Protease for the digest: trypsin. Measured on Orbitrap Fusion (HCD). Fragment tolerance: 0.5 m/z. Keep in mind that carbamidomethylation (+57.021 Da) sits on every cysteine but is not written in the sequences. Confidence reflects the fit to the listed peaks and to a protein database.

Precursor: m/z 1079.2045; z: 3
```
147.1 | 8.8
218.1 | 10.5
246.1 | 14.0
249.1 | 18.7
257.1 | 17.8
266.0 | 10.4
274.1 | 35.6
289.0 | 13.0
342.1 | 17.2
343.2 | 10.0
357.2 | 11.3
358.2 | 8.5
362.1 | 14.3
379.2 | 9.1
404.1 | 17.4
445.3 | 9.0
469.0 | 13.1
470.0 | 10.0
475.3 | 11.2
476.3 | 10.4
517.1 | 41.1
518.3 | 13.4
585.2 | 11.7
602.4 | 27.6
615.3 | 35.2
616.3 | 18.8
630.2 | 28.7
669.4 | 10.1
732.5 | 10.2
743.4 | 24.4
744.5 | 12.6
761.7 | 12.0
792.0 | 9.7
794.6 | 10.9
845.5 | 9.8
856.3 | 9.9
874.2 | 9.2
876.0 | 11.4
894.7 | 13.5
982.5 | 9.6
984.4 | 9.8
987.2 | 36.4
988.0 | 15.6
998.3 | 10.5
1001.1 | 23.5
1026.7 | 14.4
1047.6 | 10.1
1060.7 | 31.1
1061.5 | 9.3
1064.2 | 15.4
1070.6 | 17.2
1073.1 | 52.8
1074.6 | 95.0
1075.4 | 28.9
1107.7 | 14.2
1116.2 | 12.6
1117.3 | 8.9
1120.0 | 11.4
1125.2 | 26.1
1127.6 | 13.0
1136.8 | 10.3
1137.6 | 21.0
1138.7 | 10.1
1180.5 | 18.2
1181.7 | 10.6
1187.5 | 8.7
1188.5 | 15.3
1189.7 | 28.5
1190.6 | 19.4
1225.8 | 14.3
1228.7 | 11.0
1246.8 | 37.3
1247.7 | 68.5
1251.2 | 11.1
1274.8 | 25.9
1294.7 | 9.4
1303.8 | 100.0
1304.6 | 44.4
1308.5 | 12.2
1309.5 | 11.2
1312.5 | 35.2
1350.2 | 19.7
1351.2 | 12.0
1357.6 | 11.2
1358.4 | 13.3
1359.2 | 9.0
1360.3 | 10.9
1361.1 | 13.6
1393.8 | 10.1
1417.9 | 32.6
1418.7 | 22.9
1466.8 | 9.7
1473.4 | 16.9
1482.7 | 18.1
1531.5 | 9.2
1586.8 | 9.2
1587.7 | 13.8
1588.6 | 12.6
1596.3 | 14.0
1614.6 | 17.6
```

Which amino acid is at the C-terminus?
Lysine [K].

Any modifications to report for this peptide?
No, none to report.

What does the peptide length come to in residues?
28 residues long.

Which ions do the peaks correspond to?
1303.8 = y23 2+ | 1073.1 = p-H2O 3+ | 517.1 = b4 | 1246.8 = b22 2+ or y22 2+ | 987.2 = y18 2+ | 274.1 = b2 | 615.3 = y5 | 1417.9 = y25 2+ | 1060.7 = y19 2+ | 630.2 = b5 | 1189.7 = y21 2+ | 1125.2 = y20 2+ | 743.4 = y6 or b6 | 616.3 = y5 M+1 | 1026.7 = y9 | 246.1 = a2 | 894.7 = y16 2+ | 1127.6 = y10 | 1357.6 = y12 | 1228.7 = y11 | 1360.3 = y24 2+ | 794.6 = y14 2+ | 147.1 = y1

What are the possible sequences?
LCQDIIDEEFGQTVTEETTGLLKPEEIK (confidence 0.99)

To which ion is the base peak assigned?
m/z 1303.8, ion y23 2+, the last 23 residues (IDEEFGQTVTEETTGLLKPEEIK), charge 2+.

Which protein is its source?
ATP-dependent Clp protease ATP-binding subunit ClpX (clpX, D6GU58), residues 40 to 67.